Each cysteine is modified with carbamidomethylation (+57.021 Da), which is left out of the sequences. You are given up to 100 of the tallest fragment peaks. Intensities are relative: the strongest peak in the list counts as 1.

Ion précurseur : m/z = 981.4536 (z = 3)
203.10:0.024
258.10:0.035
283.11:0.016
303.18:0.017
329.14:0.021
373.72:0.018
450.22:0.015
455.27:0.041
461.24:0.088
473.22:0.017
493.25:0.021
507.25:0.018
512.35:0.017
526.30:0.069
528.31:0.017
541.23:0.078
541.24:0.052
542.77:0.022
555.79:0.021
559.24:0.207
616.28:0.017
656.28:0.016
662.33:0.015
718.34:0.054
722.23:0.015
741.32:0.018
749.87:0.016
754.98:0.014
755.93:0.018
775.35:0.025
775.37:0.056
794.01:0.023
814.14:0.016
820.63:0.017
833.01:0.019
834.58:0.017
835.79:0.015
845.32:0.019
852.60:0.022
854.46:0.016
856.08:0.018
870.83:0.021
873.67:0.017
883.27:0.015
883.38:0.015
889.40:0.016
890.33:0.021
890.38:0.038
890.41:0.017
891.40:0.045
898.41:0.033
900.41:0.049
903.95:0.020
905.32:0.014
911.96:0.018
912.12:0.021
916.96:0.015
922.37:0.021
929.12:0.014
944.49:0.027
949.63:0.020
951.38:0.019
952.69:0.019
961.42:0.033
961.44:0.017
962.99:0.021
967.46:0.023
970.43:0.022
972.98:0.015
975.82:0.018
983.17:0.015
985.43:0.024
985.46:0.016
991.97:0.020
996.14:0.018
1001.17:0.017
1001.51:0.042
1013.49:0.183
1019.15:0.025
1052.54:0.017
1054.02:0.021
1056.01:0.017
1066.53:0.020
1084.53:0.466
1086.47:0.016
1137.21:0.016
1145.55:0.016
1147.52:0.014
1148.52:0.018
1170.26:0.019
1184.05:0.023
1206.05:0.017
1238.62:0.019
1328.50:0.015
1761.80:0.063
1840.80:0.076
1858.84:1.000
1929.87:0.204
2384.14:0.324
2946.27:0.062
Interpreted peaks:
y_2 +QR: 303.18
y_4 +SA: 461.24
y_7 +GEA: 718.34
y_8 +G: 775.37
y_9 +D: 890.38
y_10 +A: 961.44
y_11 +W: 1147.52
y_17: 1761.80
y_18 +P: 1858.84
y_19 +A: 1929.87
y_23: 2384.14
b_6: 559.24
b_9 +PPF: 900.41
b_10 +L: 1013.49
b_11 +A: 1084.53
y_15-H2O²⁺: 775.35
y_18-H2O: 1840.80
y_23-NH3²⁺: 1184.05
b_6-H2O: 541.23
b_11-H2O: 1066.53
a_2: 203.10
int. PPFL: 455.27
int. PPFLA: 526.30
Leading candidate: TEAEGAPPFLAPPPASFDWADGGEASAQR - fairly high, 90%
PTMs: none
Elemental formula: C131H188N34O44
Mass error: -4.4 ppm
Explained intensity: 67%
Bonds covered: 12 of 28
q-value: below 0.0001
Protein: histidine kinase (ntrY, A0A0H3C8W0)
Organism: Caulobacter vibrioides
Neutral mass: 2941.339 Da
Order taken from the database: T1-A6, P7-F9, P13-D18, G23-A25, S26-A27, Q28-R29

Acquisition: Sample organism: Caulobacter vibrioides NA1000. Sample details: strain: NA1000; material: whole cells. The protease here was trypsin. Acquisition instrument: timsTOF Pro.